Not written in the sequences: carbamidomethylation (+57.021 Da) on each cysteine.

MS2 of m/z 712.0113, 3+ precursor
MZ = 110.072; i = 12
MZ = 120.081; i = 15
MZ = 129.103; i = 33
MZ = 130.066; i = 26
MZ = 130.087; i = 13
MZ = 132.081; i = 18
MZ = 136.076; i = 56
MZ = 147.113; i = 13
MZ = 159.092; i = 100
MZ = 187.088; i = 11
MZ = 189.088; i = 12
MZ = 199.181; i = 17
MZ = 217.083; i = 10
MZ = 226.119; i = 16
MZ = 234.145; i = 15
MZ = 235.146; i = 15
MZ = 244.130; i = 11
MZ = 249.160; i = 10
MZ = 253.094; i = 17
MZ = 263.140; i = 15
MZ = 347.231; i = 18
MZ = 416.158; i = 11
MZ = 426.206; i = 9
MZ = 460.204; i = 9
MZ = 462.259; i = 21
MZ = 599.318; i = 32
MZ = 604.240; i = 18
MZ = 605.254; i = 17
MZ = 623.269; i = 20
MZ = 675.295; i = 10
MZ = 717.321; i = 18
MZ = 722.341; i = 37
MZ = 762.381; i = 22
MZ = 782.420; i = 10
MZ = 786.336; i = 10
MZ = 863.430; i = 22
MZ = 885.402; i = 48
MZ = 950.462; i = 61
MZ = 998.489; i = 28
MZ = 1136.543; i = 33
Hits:
1) SEDKYVYIWSTYHDLSK, 99%
Modified residues: none
Theoretical neutral mass: 2133.0055 Da
Share of listed intensity explained: 80%
Cleavages seen: 14 of 16
Species: Homo sapiens
Order not shown by the fragments: S1-E2, D3-K4
Annotation:
immonium H 110.07
y1-H2O 129.10
y1-NH3 130.09
immonium Y 136.08
y1 147.11
immonium W 159.09
a2 189.09
b2 217.08
y2 234.15
int YV-CO 235.15
int DK 244.13
int HD 253.09
int YV 263.14
y3 347.23
int YHD 416.16
int YVY 426.21
b4 460.20
y4 462.26
y5 599.32
b5-H2O 605.25
b5 623.27
b6 722.34
y6 762.38
y7 863.43
b7 885.40
y8 950.46
b8 998.49
y9 1136.54

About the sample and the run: Sample species: Homo sapiens. The fragmentation method was HCD.